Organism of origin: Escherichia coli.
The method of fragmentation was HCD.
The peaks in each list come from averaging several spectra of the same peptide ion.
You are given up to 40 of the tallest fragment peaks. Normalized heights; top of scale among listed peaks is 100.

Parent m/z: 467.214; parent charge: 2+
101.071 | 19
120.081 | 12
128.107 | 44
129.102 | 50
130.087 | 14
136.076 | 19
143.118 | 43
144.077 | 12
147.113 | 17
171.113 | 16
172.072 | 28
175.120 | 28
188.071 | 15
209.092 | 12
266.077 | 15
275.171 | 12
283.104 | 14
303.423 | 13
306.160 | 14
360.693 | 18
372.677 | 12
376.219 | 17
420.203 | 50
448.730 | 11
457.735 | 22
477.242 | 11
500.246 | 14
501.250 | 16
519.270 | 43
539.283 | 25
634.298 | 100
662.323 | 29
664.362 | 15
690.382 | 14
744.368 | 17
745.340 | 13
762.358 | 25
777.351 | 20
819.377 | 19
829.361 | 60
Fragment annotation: 101.071 is Imm-Q, 144.077 is a2, 172.072 is b2, 175.120 is y1, 283.104 is b3-NH3, 306.160 is y2, 372.677 is y6-H2O(2+), 420.203 is y3, 519.270 is y4, 634.298 is y5, 762.358 is y6, 819.377 is y7
Best hit: NGQDVNMR
Assignment confidence: 99%
Modifications: none
Chemical formula: C35H60N14O14S
Share of listed intensity explained: 38%
Bonds covered: 7 of 7